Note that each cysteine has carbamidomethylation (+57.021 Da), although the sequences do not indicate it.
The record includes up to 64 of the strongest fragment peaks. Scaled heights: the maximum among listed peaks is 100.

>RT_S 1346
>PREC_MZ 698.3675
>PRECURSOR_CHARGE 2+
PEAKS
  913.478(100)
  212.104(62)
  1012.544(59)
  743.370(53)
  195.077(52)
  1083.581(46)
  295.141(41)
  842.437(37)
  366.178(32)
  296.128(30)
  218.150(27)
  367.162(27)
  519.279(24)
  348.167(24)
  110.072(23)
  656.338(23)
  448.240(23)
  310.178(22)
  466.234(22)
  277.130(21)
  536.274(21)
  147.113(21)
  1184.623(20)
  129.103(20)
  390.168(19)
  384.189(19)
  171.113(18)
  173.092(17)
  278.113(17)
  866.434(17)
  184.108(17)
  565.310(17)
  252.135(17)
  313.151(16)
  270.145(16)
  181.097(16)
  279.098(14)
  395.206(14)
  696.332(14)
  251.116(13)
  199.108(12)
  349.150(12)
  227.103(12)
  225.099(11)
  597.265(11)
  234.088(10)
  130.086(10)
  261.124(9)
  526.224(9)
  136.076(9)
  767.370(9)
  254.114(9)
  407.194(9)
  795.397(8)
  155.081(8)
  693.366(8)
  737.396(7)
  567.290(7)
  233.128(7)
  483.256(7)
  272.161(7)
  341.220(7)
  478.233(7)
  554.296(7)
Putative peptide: NPTAVAVSHATEAK (prob. 99%)
PTMs: none | Precursor error: +3.6 ppm | Bonds covered: 11 of 13 | Neutral mass: 1394.720 Da | Residues whose order the peaks leave open: N1-P2, T11-E12
Assigned peaks: 147.11 = y(1); 218.15 = y(2); 448.24 = y(4); 519.28 = y(5); 656.34 = y(6); 743.37 = y(7); 842.44 = y(8); 913.48 = y(9); 1012.54 = y(10); 1083.58 = y(11); 1184.62 = y(12); 212.10 = b(2); 313.15 = b(3); 384.19 = b(4); 483.26 = b(5); 554.30 = b(6); 129.10 = y(1)-H2O; 130.09 = y(1)-NH3; 195.08 = b(2)-NH3; 295.14 = b(3)-H2O; 296.13 = b(3)-NH3; 366.18 = b(4)-H2O; 367.16 = b(4)-NH3; 466.23 = b(5)-NH3; 184.11 = a(2); 155.08 = int TA-H2O; 171.11 = int AV; 173.09 = int TA; 181.10 = int PT-H2O; 199.11 = int PT; 225.10 = int SH; 252.14 = int PTA-H2O; 270.15 = int PTA; 272.16 = int TAV; 341.22 = int AVAV; 395.21 = int AVSH; 110.07 = imm H

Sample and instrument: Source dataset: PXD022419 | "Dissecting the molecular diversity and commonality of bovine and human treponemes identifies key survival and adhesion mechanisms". Cell pellets lysed in SDS/DTT with heating and sonication, FASP digestion with trypsin, desalted; nanoLC on a 50 cm C18 column with a 90 min gradient; Q Exactive data-dependent top-10 HCD. The sample: material: cell pellet. Protease: trypsin. Mass spectrometer used: Q Exactive.